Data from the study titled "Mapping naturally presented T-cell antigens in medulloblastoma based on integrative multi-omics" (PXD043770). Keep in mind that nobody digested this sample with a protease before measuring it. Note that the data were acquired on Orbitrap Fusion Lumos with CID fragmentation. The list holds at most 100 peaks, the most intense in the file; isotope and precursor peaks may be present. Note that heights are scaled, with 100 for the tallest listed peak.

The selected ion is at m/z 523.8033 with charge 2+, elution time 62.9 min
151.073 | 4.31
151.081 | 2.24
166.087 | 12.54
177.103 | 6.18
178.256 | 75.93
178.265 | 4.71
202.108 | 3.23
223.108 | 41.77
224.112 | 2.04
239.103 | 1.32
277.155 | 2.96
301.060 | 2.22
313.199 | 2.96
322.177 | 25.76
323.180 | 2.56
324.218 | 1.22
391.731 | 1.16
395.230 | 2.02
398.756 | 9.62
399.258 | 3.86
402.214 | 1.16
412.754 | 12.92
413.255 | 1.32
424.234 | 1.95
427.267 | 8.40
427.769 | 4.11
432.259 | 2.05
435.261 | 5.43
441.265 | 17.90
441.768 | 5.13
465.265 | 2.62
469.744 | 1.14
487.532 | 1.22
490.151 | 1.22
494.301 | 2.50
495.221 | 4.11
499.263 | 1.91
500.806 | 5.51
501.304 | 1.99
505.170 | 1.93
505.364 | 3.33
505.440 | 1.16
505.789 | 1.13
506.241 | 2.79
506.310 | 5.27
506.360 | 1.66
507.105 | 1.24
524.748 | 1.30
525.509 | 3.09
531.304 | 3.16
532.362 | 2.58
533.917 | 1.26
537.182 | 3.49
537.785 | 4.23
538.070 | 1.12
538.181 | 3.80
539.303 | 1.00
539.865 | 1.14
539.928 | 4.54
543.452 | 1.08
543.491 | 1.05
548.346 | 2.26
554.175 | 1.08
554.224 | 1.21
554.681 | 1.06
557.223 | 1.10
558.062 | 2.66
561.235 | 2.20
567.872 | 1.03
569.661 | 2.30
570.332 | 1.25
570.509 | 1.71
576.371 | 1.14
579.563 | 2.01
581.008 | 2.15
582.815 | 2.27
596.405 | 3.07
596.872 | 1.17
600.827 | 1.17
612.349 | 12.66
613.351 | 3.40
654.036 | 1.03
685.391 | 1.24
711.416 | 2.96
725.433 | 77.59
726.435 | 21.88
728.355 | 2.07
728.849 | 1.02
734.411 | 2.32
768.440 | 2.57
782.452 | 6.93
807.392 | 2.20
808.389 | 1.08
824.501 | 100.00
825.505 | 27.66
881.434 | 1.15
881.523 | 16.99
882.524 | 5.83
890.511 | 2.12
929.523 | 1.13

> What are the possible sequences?
GVREGLIVGF 0.99

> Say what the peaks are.
166.087 y1+
223.108 y2+
224.112 y2+ 13C
313.199 b3+
322.177 y3+
323.180 y3+ 13C
412.754 b8++
413.255 b8++ 13C
424.234 b4-H2O+
432.259 b9-H2O++
435.261 y4+
441.265 b9++
441.768 b9++ 13C
499.263 b5+
548.346 y5+
612.349 b6+
613.351 b6+ 13C
725.433 b7+
726.435 b7+ 13C
734.411 y7+
824.501 b8+
825.505 b8+ 13C
881.523 b9+
882.524 b9+ 13C
890.511 y8+